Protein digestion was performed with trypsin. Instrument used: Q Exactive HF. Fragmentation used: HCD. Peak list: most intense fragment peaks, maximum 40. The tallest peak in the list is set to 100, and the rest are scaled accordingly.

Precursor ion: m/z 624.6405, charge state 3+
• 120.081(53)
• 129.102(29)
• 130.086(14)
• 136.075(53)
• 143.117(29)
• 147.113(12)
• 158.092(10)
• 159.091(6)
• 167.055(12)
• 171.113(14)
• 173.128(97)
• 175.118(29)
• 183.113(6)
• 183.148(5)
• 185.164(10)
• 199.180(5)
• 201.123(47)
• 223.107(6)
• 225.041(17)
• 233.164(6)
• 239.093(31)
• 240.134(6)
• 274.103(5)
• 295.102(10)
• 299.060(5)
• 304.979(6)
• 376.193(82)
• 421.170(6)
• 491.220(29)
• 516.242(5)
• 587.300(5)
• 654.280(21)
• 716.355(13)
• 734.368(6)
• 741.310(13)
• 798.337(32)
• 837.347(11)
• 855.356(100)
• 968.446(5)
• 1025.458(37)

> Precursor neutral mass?
Multiplying (m/z − 1.00728) by 3 gives a neutral mass of 1870.900 Da.

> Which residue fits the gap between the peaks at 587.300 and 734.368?
A gap of 147.068 fits phenylalanine (F), residue mass 147.068.

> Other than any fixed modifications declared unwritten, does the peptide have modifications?
No modifications to list.

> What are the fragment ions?
F immonium 120.08, Y immonium 136.08, int. IG-CO 143.12, y1-NH3 158.09, int. IG 171.11, a2 173.13, y1 175.12, b2-H2O 183.11, b2 201.12, int. GSE 274.10, y4 376.19, int. GSEF 421.17, y5 491.22, b6 587.30, y6 654.28, b7-H2O 716.36, b7 734.37, y7 741.31, y8 798.34, y9-H2O 837.35, y9 855.36, y10 968.45, y11 1025.46

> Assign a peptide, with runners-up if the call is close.
TVIGSEFIGIGGSYDGSGR (0.99)

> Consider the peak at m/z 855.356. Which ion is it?
The ion at m/z 855.356 is y9, corresponding to the last 9 residues (GGSYDGSGR), charge 1+.

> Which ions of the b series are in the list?
b2, b6 and b7.

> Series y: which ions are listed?
y1, y4, y5, y6, y7, y8, y9, y10 and y11.